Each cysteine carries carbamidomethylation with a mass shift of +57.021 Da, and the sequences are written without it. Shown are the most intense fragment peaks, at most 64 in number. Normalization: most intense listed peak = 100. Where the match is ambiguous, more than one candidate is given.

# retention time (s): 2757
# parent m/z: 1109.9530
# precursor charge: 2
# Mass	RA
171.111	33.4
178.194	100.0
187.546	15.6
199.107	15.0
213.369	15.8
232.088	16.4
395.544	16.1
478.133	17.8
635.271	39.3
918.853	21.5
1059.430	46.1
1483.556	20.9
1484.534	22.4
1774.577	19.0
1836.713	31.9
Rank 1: TPPSPGQAVECCQGDWCNR 0.90
Mods: only the fixed ones
Theoretical neutral mass: 2217.8990 Da
Precursor mass error: -3.4 ppm
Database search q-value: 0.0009
Protein: Activin receptor type-1 (ACVR1, Q04771)
Position in protein: 83-101
Taxon: Homo sapiens
Precursor neutral mass: 2217.891 Da
Residues whose order the peaks leave open: P3-S4, P5-A8, V9-D15, W16-R19
Ions assigned:
mz,ion
171.111,a2
199.107,b2
635.271,y4
918.853,y15++
1059.430,y18++
1483.556,y11
1836.713,y15

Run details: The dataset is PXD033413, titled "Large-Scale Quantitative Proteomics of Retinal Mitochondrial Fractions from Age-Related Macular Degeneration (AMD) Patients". Sampled organism(s): Homo sapiens. Recorded for this sample: material: retinal pigment epithelium, organelle-enriched fraction; clinical group: early AMD (Minnesota Grading System stage 2). The peptides result from digestion with trypsin. The peptides were measured on Orbitrap Fusion Lumos.